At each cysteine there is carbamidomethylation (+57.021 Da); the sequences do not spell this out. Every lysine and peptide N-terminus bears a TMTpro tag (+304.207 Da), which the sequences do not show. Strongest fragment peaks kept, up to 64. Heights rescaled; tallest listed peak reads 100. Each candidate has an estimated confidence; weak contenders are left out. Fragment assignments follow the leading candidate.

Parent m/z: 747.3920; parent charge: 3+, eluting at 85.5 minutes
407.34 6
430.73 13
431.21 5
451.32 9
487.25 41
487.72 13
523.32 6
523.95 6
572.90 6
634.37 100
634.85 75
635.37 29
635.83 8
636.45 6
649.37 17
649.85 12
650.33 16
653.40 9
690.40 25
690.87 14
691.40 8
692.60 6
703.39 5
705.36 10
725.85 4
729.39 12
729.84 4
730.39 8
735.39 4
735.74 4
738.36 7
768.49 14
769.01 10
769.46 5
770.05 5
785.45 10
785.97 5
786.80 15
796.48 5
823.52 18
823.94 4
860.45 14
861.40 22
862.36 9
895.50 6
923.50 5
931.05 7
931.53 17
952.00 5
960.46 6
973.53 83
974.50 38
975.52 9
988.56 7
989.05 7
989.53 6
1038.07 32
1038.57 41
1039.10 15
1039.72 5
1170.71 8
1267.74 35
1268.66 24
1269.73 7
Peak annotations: 705.36 y6, 861.40 y7 +R, 960.46 y8 +V, 1170.71 y10 +PL, 1267.74 y11 +P, 634.37 y11^2, 796.48 y14^2 +PNL, 649.37 b3 +DDN, 860.45 b5 +PN, 973.53 b6 +L, 487.25 b6^2, 690.40 b10^2, 768.49 b11^2 +R, 931.05 b14^2 +PEV, 988.56 b15^2 +D, 1038.07 b16^2 +V, 729.39 b4-17, 862.36 y7+i, 974.50 b6+i, 1268.66 y11+i
Hits:
1. DDNPNLPPLVRPEVDVM[+15.9949], 99%
Modifications: oxidation on M17; Elemental formula: C91[13C]7H159N23[15N]2O32S; Calculated mass: 2239.1479 Da; Matched intensity: 52%; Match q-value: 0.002; Specificity: one end was not made by the enzyme; Order not fixed by the main ion series: D1-N3, P4-N5, P8-L9, P12-V14

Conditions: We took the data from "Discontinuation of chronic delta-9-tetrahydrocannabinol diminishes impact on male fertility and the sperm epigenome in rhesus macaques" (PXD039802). Biological source: Macaca mulatta. Sample conditions: run type: fraction series; material: seminal fluid; mixed conditions: pre-THC, moderate THC, heavy THC and post-discontinuation samples plus pooled reference. Digestion protease: trypsin. Spectra from Orbitrap Fusion. Low-resolution MS/MS; allow 0.5 m/z on fragment masses.